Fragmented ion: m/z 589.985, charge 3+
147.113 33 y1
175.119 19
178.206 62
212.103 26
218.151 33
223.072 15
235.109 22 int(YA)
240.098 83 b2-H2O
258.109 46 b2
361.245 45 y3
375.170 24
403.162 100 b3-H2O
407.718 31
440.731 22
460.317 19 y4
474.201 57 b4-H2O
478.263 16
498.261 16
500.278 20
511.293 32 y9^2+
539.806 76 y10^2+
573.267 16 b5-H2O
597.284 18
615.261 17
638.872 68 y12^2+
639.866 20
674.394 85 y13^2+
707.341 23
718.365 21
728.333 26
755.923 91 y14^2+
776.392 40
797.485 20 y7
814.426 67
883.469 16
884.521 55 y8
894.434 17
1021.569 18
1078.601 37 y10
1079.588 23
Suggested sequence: EQYAVVGHSSHIVTLK [0.99]
Mods: none; Formula: C79H126N22O24; Theoretical neutral mass: 1766.9315 Da; Matched intensity: 60%; Bonds covered: 10 of 15; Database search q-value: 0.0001; Measured neutral mass: 1766.933 Da

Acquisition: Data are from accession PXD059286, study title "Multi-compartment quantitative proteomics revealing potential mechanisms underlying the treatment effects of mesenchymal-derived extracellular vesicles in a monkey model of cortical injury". The sample was taken from Macaca mulatta. Conditions of this sample: material: depleted plasma; health: cortical injury of primary motor cortex; time: 14 days after injury (before second infusion). Peptides were produced with trypsin as the protease. The spectra come from Orbitrap Fusion Lumos, and fragmentation was by HCD.